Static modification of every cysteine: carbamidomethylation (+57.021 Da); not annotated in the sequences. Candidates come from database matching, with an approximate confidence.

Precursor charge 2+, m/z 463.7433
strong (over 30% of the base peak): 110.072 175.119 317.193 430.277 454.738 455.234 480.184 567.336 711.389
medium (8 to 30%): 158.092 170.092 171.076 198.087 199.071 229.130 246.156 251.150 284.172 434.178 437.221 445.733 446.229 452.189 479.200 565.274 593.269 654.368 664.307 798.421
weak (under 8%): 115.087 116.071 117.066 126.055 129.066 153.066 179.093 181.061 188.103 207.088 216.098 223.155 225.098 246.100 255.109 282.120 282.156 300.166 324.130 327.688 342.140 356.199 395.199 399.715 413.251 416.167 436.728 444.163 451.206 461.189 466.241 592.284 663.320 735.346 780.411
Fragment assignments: y1 = 175.119 | y2 = 246.156 | y3 = 317.193 | y4 = 430.277 | y5 = 567.336 | y5^2 = 284.172 | y6 = 654.368 | y6^2 = 327.688 | y7 = 711.389 | y7^2 = 356.199 | y8 = 798.421 | y8^2 = 399.715 | b2 = 216.098 | y1-NH3 = 158.092 | y2-NH3 = 229.130 | y3-NH3 = 300.166 | y4-NH3 = 413.251 | y8-H2O = 780.411 | b2-H2O = 198.087 | b2-NH3 = 199.071 | b3-H2O = 255.109 | b4-H2O = 342.140 | b5-H2O = 479.200 | b5-NH3 = 480.184 | b6-H2O = 592.284 | b6-NH3 = 593.269 | b7-H2O = 663.320 | b7-NH3 = 664.307 | b8-NH3 = 735.346 | a2 = 188.103 | prec-H2O^2 = 454.738 | prec-NH3^2 = 455.234 | SH-H2O internal = 207.088 | HL-CO internal = 223.155 | SH internal = 225.098 | HL internal = 251.150 | GSH internal = 282.120 | imm. H = 110.072
Call: QSGSHLAAR, probability 99%
Modifications: none
Molecular formula: C37H63N15O13
Precursor error: -1.0 ppm
Protein match: Catalase (CAT, P04040)
Taxon: Homo sapiens
Neutral mass: 925.472 Da

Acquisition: The biological source of the sample is Homo sapiens. Fragmentation mode: HCD.